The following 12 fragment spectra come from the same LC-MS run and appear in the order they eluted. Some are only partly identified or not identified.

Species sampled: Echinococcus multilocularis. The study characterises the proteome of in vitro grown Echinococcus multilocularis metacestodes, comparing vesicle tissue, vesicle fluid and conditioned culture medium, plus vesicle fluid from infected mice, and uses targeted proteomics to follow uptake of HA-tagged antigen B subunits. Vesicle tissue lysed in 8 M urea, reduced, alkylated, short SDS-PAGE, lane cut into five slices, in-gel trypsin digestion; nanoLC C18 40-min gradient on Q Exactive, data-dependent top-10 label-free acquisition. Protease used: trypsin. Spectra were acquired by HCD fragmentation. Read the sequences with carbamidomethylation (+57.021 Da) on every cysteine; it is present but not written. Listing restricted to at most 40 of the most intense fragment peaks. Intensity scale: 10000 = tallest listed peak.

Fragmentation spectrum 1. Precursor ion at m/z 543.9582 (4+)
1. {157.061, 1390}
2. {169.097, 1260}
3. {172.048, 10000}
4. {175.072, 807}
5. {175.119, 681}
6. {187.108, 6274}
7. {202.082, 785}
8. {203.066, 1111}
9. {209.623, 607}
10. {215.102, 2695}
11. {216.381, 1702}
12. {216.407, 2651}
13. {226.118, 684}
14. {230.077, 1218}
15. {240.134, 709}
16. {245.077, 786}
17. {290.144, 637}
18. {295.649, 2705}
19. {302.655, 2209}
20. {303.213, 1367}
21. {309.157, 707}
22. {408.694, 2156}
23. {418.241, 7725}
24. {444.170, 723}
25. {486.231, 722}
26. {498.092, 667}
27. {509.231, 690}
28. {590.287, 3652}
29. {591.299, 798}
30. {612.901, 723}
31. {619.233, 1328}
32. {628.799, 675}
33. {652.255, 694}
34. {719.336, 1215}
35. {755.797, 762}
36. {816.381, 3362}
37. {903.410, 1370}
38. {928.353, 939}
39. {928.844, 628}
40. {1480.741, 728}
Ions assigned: none made
Top candidate: unidentified

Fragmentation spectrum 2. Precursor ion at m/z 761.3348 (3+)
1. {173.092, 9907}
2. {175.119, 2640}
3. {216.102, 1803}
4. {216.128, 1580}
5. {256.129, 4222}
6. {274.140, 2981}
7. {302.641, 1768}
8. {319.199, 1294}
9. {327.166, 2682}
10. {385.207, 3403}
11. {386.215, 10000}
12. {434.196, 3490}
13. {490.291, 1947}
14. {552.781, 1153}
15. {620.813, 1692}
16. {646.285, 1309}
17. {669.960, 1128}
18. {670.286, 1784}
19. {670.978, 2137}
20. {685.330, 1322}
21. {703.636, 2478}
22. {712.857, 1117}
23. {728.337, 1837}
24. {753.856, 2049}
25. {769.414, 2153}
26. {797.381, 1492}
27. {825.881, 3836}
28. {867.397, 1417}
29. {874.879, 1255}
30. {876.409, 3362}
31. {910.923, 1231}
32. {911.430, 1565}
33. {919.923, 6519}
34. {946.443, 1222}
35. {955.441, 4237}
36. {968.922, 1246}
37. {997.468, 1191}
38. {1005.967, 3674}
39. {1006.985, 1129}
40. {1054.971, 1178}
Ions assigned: none made
Top candidate: unidentified

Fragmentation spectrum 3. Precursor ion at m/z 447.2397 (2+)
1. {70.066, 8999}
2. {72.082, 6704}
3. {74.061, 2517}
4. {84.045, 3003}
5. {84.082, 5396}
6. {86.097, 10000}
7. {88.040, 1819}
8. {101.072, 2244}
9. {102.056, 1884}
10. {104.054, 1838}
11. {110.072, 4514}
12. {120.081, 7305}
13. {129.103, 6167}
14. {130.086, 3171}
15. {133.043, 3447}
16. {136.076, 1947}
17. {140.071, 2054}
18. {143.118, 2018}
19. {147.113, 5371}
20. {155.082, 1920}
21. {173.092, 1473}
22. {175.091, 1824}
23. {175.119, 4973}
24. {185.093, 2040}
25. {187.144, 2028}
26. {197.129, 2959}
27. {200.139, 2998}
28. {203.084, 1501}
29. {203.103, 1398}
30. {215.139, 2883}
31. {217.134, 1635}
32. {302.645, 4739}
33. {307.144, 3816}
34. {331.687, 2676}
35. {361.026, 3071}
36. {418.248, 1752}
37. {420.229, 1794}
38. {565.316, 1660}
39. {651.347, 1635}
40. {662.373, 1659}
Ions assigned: y1 (147.11), y5 (651.35), y1-H2O (129.10), y1-NH3 (130.09), a1 (102.06), a2 (215.14), imm. T (74.06), imm. E-H2O (84.05), imm. K-NH3 (84.08), imm. L/I (86.10), imm. Q (101.07), imm. F (120.08)
Top candidate: EITQQFK - 0.40

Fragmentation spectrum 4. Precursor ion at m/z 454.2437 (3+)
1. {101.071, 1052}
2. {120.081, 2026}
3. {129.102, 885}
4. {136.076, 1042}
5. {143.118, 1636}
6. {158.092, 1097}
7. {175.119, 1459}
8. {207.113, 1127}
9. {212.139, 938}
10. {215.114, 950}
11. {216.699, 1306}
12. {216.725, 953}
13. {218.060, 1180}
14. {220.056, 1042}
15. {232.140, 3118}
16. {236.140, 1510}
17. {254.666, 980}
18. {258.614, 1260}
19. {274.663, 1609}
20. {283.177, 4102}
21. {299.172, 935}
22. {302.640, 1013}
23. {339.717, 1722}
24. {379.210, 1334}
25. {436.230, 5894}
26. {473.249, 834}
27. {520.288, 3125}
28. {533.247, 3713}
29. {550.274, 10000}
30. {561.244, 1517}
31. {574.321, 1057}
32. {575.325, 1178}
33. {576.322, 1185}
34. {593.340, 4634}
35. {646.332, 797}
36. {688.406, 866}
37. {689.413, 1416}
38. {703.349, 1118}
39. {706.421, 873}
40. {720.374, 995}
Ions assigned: y1 (175.12), y5 (576.32), y6 (689.41), y1-NH3 (158.09)
Top candidate: TNNWRLASSRR - 0.60

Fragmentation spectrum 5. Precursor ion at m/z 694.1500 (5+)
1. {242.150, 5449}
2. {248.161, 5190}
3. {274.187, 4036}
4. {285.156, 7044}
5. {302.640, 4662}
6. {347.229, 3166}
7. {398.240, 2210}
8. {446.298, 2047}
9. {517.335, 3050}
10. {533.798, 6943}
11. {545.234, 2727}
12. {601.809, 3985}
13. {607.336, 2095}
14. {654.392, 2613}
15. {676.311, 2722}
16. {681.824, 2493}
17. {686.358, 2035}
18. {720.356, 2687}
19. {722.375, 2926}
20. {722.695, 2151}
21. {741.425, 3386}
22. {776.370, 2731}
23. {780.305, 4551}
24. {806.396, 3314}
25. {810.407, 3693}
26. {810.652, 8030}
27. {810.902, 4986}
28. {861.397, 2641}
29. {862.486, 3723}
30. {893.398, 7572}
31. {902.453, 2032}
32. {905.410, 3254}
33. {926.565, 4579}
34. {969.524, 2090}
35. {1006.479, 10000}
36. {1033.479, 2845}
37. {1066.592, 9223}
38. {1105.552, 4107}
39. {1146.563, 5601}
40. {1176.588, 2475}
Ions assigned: none made
Top candidate: unknown

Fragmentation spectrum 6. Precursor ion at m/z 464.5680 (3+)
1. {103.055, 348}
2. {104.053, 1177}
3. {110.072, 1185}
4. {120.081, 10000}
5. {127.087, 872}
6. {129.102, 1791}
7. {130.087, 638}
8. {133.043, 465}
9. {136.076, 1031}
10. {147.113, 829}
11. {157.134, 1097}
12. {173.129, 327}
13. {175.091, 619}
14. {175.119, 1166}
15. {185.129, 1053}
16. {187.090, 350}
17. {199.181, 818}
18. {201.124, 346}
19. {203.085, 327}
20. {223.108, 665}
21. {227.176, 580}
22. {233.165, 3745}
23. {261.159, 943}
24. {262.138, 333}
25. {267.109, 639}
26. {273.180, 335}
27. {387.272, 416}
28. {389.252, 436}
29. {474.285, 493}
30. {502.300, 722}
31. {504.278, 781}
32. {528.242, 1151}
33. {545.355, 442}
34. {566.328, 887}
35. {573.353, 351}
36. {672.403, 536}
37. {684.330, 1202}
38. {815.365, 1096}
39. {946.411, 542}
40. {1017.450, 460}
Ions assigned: none made
Top candidate: not identified

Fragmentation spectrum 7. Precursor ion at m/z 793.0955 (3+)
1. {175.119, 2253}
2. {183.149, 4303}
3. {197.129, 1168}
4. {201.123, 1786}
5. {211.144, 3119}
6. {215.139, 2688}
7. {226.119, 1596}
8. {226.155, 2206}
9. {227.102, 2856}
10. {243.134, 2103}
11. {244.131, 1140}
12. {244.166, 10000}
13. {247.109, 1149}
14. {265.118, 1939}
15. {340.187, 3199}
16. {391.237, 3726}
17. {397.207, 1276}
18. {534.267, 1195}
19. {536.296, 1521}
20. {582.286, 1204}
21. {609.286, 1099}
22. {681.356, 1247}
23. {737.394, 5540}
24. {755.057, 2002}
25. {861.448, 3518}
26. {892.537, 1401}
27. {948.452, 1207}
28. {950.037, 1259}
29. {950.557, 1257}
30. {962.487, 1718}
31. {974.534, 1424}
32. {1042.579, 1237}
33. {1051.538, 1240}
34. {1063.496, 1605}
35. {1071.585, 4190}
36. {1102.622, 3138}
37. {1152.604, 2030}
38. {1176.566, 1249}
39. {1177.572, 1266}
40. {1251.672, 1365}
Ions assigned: y6 (737.39), y9 (1051.54), y10 (1152.60), y11 (1251.67), b2 (243.13), a2 (215.14)
Top candidate: IEQSLLDEVVVTNTVPHEVQK - 0.85

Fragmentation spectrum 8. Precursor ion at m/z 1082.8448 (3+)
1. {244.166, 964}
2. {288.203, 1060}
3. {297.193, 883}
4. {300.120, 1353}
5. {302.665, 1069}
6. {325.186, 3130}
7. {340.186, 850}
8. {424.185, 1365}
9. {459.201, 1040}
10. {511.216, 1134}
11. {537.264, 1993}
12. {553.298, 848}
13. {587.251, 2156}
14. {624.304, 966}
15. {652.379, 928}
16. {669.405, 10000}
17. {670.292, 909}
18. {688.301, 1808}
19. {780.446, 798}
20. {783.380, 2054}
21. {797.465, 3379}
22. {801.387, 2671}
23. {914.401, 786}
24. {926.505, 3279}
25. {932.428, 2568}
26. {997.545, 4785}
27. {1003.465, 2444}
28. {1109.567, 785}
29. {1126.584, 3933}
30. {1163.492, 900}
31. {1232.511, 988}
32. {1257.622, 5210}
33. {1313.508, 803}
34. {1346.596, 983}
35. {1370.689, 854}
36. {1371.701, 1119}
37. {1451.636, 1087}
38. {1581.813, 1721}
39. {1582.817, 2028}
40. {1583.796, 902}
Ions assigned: none made
Top candidate: none found

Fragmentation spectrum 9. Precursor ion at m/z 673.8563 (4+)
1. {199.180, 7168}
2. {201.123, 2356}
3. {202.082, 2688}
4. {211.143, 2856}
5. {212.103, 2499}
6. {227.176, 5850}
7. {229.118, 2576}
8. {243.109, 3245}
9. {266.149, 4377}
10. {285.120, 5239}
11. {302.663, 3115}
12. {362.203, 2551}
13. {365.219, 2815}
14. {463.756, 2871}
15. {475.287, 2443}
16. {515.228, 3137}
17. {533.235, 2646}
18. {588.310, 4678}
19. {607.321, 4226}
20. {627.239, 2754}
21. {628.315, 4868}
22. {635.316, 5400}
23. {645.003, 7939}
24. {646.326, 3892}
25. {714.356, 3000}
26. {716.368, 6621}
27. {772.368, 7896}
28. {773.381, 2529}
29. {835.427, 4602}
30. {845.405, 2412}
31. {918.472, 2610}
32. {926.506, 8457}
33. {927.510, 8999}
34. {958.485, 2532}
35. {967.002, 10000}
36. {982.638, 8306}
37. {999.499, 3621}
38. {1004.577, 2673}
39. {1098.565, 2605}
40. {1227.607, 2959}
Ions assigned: none made
Top candidate: unknown

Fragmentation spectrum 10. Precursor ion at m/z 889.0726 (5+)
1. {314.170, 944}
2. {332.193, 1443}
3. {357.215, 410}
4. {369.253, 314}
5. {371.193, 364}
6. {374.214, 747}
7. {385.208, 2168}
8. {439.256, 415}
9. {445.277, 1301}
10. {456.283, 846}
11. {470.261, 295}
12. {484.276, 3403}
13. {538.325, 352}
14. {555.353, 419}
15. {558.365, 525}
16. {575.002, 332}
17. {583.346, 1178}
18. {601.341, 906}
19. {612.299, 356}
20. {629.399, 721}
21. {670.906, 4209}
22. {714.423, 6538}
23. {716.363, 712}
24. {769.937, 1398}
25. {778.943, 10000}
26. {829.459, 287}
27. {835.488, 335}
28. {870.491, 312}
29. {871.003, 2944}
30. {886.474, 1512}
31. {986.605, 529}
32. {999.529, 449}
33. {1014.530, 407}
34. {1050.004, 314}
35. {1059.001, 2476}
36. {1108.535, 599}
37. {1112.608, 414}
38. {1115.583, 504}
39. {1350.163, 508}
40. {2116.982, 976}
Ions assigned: none made
Top candidate: not identified

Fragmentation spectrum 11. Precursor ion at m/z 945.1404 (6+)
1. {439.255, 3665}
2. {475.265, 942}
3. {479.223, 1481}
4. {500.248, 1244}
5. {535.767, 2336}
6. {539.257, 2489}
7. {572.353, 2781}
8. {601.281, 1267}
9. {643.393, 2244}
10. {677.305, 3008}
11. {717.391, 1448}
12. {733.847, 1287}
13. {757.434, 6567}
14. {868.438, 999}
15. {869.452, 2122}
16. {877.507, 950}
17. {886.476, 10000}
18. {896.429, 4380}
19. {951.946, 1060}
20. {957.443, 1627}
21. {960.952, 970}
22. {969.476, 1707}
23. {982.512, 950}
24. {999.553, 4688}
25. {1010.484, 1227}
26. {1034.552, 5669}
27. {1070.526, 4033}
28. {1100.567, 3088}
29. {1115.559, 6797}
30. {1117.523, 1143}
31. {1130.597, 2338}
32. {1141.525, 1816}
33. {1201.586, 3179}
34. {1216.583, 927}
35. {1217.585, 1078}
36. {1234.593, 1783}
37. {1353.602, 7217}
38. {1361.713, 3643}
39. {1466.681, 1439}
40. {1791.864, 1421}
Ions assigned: none made
Top candidate: unidentified

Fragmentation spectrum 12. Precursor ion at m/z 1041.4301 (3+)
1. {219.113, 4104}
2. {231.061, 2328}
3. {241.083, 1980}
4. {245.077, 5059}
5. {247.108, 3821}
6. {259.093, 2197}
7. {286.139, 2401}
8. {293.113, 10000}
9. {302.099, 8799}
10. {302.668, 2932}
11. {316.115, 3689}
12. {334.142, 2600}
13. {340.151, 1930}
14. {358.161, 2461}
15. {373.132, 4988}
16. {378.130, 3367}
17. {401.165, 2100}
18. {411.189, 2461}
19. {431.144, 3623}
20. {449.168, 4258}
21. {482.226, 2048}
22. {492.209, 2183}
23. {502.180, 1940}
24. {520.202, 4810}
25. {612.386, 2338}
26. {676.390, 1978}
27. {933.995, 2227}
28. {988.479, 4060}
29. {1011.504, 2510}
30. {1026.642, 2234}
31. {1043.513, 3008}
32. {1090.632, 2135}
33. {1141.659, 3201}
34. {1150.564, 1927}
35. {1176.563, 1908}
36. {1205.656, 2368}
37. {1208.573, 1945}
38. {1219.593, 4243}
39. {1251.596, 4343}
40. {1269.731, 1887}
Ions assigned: none made
Top candidate: no confident match